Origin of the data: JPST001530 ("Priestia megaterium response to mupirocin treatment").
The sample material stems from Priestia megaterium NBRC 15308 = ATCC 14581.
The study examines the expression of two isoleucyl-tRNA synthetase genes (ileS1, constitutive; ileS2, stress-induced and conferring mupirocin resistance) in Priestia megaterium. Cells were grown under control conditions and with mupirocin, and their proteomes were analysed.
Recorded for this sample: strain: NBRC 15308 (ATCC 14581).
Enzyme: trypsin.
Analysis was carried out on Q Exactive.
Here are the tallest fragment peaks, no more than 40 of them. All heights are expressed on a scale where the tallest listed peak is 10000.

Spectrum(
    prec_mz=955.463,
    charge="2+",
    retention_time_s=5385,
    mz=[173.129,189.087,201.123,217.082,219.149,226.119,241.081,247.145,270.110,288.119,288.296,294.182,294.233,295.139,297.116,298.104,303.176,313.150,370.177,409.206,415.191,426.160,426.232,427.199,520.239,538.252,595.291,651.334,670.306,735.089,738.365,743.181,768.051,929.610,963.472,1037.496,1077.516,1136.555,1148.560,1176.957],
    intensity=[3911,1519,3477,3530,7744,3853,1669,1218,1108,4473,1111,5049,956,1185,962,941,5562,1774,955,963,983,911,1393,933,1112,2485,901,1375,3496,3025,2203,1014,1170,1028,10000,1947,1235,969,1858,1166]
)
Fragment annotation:
mz,ion
219.15,a2
247.15,b2
270.11,internal-TDA-H2O
288.12,internal-TDA
294.18,y2
295.14,internal-PQS-H2O
313.15,internal-PQS
409.21,y3
426.23,internal-PQSI
520.24,y4-H2O
538.25,y4
651.33,y5
670.31,internal-PQSIED
738.37,y6
963.47,y8
1077.52,y9
1148.56,y10
Best hit: FVTDALDANPQSIEDFK [firm]
Mods: none | Chemical formula: C85H128N20O30 | Matched intensity: 53% | Backbone bonds with an ion: 9 of 16 | Source protein: Aspartyl/glutamyl-tRNA(Asn/Gln) amidotransferase subunit B (gatB, A0A0B6AYD2) | Measured neutral mass: 1908.911 Da | Residues the ladder does not order: F1-V2, T3-D7, P10-Q11, F16-K17